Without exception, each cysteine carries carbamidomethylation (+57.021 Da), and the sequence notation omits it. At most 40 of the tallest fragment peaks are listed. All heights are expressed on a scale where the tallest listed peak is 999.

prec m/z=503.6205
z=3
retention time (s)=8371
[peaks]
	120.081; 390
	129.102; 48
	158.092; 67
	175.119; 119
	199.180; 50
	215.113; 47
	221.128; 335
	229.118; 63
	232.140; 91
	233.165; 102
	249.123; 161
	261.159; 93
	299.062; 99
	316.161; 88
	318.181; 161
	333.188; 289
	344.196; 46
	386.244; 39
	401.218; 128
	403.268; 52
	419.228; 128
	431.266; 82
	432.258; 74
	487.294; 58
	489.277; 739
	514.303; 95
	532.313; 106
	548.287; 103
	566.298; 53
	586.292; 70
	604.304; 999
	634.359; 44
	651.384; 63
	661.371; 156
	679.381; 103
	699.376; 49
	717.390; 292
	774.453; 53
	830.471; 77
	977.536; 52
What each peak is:
mz,ion
604.304,y6
489.277,y5
120.081,immonium F
221.128,a2
717.390,y7
333.188,y3
249.123,b2
318.181,FIG internal
661.371,b6-H2O
419.228,b4
401.218,b4-H2O
175.119,y1
532.313,b5
679.381,b6
233.165,FI-CO internal
514.303,b5-H2O
261.159,FI internal
232.140,y2
316.161,y3-NH3
431.266,FIGI internal
830.471,y8
432.258,y4
586.292,y6-H2O
158.092,y1-NH3
229.118,ID internal
651.384,a6
774.453,b7-H2O
977.536,y9
699.376,y7-H2O
215.113,y2-NH3
344.196,b3-H2O
Sequence: TFIGIFLIDGVTGR
ID confidence: secure
Formula: C71H113N17O19
Theoretical neutral mass: 1507.8399 Da
Bonds covered: 11 of 13
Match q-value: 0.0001
Protein: ER membrane protein complex subunit 1 (Emc1, Q8C7X2)
Neutral mass: 1507.840 Da

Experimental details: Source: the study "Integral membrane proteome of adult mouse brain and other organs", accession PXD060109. The origin of the sample is Mus musculus. Experimental condition: genotype: wild type; material: intestine; extract: integral membrane fraction (carbonate-extracted); time: adult. The proteins were cleaved with trypsin.